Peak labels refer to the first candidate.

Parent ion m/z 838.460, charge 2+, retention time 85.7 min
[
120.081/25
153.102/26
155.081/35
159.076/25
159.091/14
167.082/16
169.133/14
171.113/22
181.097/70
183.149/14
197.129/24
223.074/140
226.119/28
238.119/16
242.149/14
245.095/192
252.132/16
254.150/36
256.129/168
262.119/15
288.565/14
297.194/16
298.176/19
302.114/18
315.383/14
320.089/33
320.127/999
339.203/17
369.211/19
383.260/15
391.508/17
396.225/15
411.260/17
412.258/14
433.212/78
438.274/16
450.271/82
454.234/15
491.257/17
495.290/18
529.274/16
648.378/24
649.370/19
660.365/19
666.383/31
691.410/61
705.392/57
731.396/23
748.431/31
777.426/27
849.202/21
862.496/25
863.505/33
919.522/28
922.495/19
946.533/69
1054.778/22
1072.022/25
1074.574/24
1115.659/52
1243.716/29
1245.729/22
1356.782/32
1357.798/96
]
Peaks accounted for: 223.07 = y2, 320.13 = y3, 433.21 = y4, 171.11 = b2, 242.15 = b3, 339.20 = b4, 438.27 = b5, 495.29 = b6, 691.41 = b8, 748.43 = b9, 946.53 = b11, 1243.72 = b14, 1356.78 = b15, 159.08 = y2-64, 256.13 = y3-64, 302.11 = y3-18, 369.21 = y4-64, 666.38 = y7-64, 153.10 = b2-18, 155.08 = internal GP, 169.13 = internal PV-28, 197.13 = internal PV, 245.10 = internal PM(+15.99), 254.15 = internal PVG, 298.18 = internal PTV, 411.26 = internal PTVL, 450.27 = internal PVGPV
Match: VAAPVGPVGPTPTVLPM(+15.99)G (prob. 99%)
Modifications: oxidation on M17; Elemental formula: C76H126N18O22S; Calculated monoisotopic mass: 1674.9015 Da; Intensity explained: 70%; Bond coverage: 11 of 17; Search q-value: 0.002; Protein match: Splicing factor 3B subunit 2 (SF3B2, Q13435); Precursor neutral mass: 1674.905 Da; Cleavage: one end was not made by the enzyme

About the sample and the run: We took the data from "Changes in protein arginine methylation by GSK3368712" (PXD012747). The biological material was derived from Homo sapiens. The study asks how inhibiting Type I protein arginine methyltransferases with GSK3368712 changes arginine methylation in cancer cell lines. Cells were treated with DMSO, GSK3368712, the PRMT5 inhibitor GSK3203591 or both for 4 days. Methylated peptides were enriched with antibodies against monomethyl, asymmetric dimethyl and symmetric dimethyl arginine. The sample was digested using trypsin. The fragmentation method was HCD.